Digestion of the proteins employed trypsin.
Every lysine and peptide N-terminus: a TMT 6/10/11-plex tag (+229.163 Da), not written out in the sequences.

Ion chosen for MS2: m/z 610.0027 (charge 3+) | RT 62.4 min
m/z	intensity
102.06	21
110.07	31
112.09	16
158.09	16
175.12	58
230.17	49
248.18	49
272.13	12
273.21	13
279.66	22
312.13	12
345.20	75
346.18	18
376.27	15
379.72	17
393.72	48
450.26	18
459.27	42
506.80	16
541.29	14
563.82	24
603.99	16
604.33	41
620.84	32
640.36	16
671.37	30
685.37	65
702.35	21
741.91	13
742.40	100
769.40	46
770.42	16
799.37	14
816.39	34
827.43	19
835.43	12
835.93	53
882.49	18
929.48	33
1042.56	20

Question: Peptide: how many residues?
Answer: The peptide is 14 residues long.

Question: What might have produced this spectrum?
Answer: N(deam)GRVEILNNELGNR (prob. 0.99)

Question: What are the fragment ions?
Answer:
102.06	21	imm E
110.07	31	none
112.09	16	imm R-NH3
158.09	16	y1-NH3
175.12	58	y1
230.17	49	tag ion
248.18	49	none
272.13	12	y2-NH3
273.21	13	none
279.66	22	b3^2+
312.13	12	none
345.20	75	b1
346.18	18	y3
376.27	15	none
379.72	17	none
393.72	48	b5^2+
450.26	18	b6^2+
459.27	42	y4
506.80	16	b7^2+
541.29	14	b3-NH3
563.82	24	b8^2+
603.99	16	parent-H2O^3+
604.33	41	parent-NH3^3+
620.84	32	b9^2+
640.36	16	b4-NH3
671.37	30	none
685.37	65	b10^2+
702.35	21	y6
741.91	13	b11^2+
742.40	100	y13^2+
769.40	46	b5-NH3
770.42	16	b12^2+
799.37	14	y7-NH3
816.39	34	y7
827.43	19	none
835.43	12	none
835.93	53	none
882.49	18	b6-NH3
929.48	33	y8
1042.56	20	y9

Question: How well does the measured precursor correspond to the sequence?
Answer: +3.3 ppm, based on a calculated m/z of 610.0007.

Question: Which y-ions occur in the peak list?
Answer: y1, y3, y4, y6, y7, y8, y9 and y13.